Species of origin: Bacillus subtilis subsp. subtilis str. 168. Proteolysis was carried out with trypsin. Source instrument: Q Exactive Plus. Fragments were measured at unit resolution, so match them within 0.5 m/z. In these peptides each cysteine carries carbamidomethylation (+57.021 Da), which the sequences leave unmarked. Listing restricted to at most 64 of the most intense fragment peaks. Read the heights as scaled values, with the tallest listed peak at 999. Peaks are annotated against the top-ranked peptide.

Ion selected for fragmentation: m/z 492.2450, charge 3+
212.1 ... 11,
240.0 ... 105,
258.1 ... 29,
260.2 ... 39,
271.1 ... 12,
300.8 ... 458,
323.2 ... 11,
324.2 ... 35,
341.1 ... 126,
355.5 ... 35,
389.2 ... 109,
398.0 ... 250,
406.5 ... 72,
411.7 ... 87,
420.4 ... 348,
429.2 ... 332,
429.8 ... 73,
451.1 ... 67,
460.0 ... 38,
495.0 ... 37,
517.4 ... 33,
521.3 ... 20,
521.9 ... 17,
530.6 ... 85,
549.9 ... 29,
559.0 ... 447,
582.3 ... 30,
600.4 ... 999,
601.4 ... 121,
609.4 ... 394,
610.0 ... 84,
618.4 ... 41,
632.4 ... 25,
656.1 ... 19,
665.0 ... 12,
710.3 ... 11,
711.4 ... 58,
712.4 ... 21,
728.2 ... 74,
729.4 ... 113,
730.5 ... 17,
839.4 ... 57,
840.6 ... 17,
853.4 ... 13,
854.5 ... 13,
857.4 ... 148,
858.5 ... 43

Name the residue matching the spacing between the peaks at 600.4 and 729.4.
Gap: 129.0 | Match: glutamate (E) | Residue mass: 129.0

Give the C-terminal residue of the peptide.
Residue: lysine (K).

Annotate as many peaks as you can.
240.0 -> b2-H2O, 258.1 -> b2, 300.8 -> b6-H2O²⁺ or y5²⁺, 341.1 -> b3-H2O, 420.4 -> y7-H2O²⁺, 429.2 -> y7²⁺, 495.0 -> y8²⁺, 530.6 -> y9²⁺, 549.9 -> y10-H2O²⁺, 559.0 -> y10²⁺, 600.4 -> y5, 601.4 -> y5 M+1, 609.4 -> y11²⁺, 618.4 -> b6, 711.4 -> y6-H2O, 729.4 -> y6, 730.5 -> y6 M+1, 857.4 -> y7 or b8-H2O

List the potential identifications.
EQTGAMKEPEQVK
Estimated probability: 0.99

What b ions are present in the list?
b2 and b6.

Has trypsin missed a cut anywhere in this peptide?
1 skipped, after K7.

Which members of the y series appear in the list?
y5, y6, y7, y8, y9, y10 and y11.

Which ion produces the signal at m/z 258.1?
mz=258.1; ion=b2; description=the first 2 residues (EQ), charge 1+